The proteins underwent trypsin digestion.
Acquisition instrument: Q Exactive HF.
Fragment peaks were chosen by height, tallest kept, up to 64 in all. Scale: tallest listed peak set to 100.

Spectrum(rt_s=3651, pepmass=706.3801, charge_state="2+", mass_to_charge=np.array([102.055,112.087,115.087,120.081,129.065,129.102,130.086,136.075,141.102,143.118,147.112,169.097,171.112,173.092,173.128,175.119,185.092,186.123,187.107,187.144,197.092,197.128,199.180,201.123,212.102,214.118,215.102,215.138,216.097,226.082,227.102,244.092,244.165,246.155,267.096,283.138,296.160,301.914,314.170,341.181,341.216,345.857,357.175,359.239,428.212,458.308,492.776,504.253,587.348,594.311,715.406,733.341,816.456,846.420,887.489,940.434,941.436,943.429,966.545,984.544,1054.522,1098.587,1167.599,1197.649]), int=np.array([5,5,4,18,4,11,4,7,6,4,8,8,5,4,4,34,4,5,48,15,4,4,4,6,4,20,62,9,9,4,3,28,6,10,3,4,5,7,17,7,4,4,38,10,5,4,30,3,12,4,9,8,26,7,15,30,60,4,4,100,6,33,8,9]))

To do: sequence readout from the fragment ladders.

A neutral mass of 1410.746 Da follows from the precursor at m/z 706.3801 with charge 2+.

y-ion ladder, read starting at the C-terminus, from H2O plus a proton (19.018):
y1 175.119: +156.101 = R
y2 246.155: +71.036 = A
y3 359.239: +113.084 = L/I
y4 458.308: +99.069 = V
y5 587.348: +129.040 = E
y6 715.406: +128.058 = Q
y7 816.456: +101.050 = T
y8 887.489: +71.033 = A
y9 984.544: +97.055 = P
y10 1098.587: +114.043 = N
y11 1197.649: +99.062 = V
The gap from the last y ion to the whole peptide (MH+) is 214.10, which corresponds to possibly D + V

b ions: N-terminus first, starting mass one proton (1.007):
b2 215.102: +214.095 = possibly D + V
b3 314.170: +99.068 = V
b4 428.212: +114.042 = N

So far the sequence reads <gap 214.095>VNPATQEVLAR, with masses in place of the unread parts. Each L may be isoleucine.

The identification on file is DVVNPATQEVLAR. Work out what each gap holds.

The gap of 214.095 is DV, calculated 214.095.
The whole peptide comes to 1410.747 Da, against 1410.746 measured.

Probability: 99%
Annotated peaks: 175.119 = y1 | 246.155 = y2 | 359.239 = y3 | 458.308 = y4 | 587.348 = y5 | 715.406 = y6 | 816.456 = y7 | 887.489 = y8 | 984.544 = y9 | 492.776 = y9++ | 1098.587 = y10 | 1197.649 = y11 | 215.102 = b2 | 314.170 = b3 | 428.212 = b4 | 197.092 = b2-H2O | 296.160 = b3-H2O | 187.107 = a2 | 141.102 = PA-CO internal | 169.097 = PA internal | 173.092 = AT internal | 186.123 = VN-CO internal | 212.102 = NP internal | 214.118 = VN internal | 283.138 = NPA internal | 357.175 = QEV internal | 102.055 = imm E | 112.087 = imm R-NH3